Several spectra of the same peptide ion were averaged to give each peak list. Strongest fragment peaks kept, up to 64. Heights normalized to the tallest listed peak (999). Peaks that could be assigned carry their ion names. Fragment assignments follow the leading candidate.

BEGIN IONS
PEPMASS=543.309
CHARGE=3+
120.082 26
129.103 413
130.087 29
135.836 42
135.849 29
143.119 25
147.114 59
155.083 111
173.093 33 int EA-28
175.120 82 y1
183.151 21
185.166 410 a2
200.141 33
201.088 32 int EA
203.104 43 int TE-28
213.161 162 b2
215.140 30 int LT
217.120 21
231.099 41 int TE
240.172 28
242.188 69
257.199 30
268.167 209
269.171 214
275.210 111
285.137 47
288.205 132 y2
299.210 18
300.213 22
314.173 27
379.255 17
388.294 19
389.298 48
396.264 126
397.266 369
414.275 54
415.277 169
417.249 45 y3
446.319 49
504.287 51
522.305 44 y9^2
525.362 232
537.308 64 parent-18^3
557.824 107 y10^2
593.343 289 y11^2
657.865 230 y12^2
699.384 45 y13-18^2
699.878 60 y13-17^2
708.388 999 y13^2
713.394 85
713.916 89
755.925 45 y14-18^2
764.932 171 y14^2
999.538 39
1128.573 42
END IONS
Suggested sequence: VLTEAAVAGKRDELR
Match confidence: confident, 99%
Formula: C69H122N22O23
Share of listed intensity explained: 51%
Bonds covered: 9 of 14
Residues whose order the peaks leave open: V7-D12

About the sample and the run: Species of origin: Escherichia coli. Fragmentation technique: HCD.